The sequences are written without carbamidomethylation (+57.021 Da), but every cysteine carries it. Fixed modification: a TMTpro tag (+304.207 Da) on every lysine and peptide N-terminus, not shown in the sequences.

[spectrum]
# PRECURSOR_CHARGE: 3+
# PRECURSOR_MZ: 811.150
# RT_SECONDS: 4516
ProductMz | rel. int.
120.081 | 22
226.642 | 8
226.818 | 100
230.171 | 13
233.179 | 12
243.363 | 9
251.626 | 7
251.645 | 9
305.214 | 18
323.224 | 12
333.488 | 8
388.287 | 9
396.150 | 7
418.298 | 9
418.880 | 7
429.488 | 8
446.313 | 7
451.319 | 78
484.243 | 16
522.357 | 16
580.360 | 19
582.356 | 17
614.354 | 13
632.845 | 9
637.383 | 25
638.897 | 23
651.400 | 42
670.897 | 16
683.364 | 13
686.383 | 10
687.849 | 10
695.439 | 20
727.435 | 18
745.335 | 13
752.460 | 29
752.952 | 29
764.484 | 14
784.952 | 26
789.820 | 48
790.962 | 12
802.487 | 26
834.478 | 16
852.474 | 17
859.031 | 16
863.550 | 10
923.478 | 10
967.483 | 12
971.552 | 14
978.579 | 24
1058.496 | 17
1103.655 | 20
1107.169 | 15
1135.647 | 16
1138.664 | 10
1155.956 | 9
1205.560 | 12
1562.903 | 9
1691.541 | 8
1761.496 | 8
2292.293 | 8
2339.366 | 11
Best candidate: M(+15.99)NKTQLIDVIAEK [very strong, 99%]
Elemental formula: C89[13C]21H190N20[15N]6O31S; Calculated mass: 2430.4338 Da; Intensity explained: 32%
Fragment assignments: y_1 +K 451.319, y_2 +E 580.360, y_3 +A 651.400, y_4 +I 764.484, y_5 +V 863.550, y_6 +D 978.579, b_5^2 614.354, b_6^2 +L 670.897, b_7^2 +I 727.435, b_8^2 +D 784.952, b_9^2 +V 834.478, precursor-CH4SO^3 789.820, cleaved tag 305.214
Likely interfering peptide: NTYGTGCFMLMNTGEK/3 at m/z 811.40, with y_3 637.383, b_3 683.364, y_5 852.474, b_7 1058.496, b_8 1205.560

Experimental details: Peptides were generated by digestion with trypsin. MS instrument: Orbitrap Fusion Lumos.